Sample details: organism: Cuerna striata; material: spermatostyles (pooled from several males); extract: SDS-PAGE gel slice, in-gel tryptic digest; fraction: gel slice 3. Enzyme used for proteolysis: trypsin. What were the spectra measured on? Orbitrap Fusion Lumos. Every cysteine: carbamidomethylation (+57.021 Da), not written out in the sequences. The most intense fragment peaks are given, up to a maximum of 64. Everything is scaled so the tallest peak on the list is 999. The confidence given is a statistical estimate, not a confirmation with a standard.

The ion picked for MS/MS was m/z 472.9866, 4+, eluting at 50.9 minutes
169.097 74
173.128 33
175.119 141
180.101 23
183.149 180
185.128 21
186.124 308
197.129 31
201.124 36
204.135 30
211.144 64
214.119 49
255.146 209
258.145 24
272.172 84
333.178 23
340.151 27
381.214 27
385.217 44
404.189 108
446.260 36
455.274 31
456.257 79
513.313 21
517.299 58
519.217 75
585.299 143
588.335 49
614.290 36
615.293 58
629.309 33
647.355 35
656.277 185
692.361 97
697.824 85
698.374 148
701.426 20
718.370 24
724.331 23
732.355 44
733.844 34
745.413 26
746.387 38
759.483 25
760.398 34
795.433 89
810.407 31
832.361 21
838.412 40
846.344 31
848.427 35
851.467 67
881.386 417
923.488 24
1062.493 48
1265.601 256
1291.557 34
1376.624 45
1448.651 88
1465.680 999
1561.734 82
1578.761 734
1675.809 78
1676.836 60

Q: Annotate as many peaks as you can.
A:
m/z 175.119: y1+
m/z 183.149: internal PL-CO
m/z 185.128: internal LA
m/z 186.124: a2+
m/z 197.129: internal VP
m/z 211.144: internal PL
m/z 214.119: b2+
m/z 385.217: internal LRD
m/z 404.189: y3+
m/z 519.217: y4+
m/z 656.277: y5+
m/z 697.824: y11++
m/z 724.331: y12-H2O++
m/z 838.412: y14++
m/z 881.386: y7+
m/z 1265.601: y10+
m/z 1376.624: y11-H2O+
m/z 1448.651: y12-NH3+
m/z 1465.680: y12+
m/z 1561.734: y13-NH3+
m/z 1578.761: y13+
m/z 1675.809: y14+

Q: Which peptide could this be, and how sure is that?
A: NVPLAELRDPQHDNDR
Reliability: confident
Could also be: none